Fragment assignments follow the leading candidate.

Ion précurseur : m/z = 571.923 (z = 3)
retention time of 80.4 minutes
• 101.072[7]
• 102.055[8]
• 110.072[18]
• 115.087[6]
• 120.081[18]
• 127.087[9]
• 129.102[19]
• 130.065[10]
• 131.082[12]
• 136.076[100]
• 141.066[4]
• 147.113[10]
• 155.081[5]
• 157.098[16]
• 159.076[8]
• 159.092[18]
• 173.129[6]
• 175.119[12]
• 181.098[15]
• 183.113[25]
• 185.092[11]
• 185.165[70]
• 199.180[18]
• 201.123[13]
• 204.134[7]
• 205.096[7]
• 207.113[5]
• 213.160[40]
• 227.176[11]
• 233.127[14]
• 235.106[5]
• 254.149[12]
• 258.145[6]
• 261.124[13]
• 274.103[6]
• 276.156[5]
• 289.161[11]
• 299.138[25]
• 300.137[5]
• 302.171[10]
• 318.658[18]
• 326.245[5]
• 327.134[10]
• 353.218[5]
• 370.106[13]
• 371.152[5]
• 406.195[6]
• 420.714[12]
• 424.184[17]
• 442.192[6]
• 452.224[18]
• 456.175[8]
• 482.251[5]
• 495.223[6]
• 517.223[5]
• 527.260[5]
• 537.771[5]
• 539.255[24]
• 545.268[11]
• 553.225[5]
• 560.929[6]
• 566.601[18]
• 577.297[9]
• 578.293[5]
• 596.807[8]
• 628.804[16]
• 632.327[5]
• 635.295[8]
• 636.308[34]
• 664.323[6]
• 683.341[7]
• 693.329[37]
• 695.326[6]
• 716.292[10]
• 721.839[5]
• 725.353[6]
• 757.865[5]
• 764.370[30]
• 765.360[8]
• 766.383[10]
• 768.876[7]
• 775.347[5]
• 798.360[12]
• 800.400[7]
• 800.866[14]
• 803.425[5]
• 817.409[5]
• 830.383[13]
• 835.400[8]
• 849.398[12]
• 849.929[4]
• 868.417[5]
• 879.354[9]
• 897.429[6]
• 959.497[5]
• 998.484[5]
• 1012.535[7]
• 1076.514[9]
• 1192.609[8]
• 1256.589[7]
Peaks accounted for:
immonium E 102.055
immonium Y 136.076
y1 175.119
y5-H2O^2 261.124
y3 289.161
a2 299.138
y6^2 318.658
b2 327.134
internal PYY 424.184
y4 452.224
b3 456.175
internal PYYA 495.223
y5 539.255
b4 553.225
y6 636.308
y7 693.329
b5 716.292
y8 764.370
y9 835.400
b6 879.354
Interpretation: YYEPYYAAGPSYGGR
Probability: 99%
Mods: none
Backbone bonds with an ion: 12 of 14
Protein match: Lipoma-preferred partner homolog (Lpp, Q8BFW7)
Protein positions: 297-311
Taxon: Mus musculus
Order not fixed by the main ion series: none

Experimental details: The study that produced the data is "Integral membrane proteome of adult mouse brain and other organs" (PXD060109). In terms of species, the sample is from Mus musculus. Sample conditions: genotype: wild type; material: bladder; extract: integral membrane fraction (carbonate-extracted); time: adult. Digestion of the proteins employed trypsin.